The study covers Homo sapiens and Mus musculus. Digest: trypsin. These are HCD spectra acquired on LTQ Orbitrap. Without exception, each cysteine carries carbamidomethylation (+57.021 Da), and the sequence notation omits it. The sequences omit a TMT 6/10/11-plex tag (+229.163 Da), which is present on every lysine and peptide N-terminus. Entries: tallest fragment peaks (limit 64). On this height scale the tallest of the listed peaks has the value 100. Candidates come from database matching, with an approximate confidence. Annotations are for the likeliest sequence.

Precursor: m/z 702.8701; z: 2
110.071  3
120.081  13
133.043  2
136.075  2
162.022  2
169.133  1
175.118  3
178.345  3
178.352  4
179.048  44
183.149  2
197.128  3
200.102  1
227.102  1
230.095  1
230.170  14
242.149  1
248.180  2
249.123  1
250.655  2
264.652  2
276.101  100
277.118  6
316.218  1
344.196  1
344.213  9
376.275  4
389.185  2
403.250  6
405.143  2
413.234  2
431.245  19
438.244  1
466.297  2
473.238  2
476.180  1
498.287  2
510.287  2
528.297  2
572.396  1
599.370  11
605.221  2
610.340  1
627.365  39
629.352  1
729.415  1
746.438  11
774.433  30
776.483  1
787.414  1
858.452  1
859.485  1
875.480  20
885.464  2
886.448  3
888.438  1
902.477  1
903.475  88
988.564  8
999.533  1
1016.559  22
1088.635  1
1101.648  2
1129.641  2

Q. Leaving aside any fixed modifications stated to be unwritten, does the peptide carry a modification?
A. Modifications to report: none.

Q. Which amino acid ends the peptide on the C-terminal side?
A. Cysteine, i.e. C.

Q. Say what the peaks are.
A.
120.081: immonium F
133.043: immonium C(cam)
169.133: PV-CO internal
179.048: y1
197.128: PV internal
230.170: cleaved tag
249.123: FE-CO internal
276.101: y2
277.118: FE internal
316.218: a1
344.196: PVF internal
344.213: b1
389.185: y3
403.250: a2
413.234: b2-H2O
431.245: b2
473.238: PVFE internal
510.287: b3-H2O
528.297: b3
599.370: a4
610.340: b4-NH3
627.365: b4
746.438: a5
774.433: b5
875.480: a6
885.464: b6-H2O
886.448: b6-NH3
903.475: b6
988.564: a7
999.533: b7-NH3
1016.559: b7
1101.648: a8
1129.641: b8

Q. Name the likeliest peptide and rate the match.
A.
* NSPVFELLPC (prob. 99%)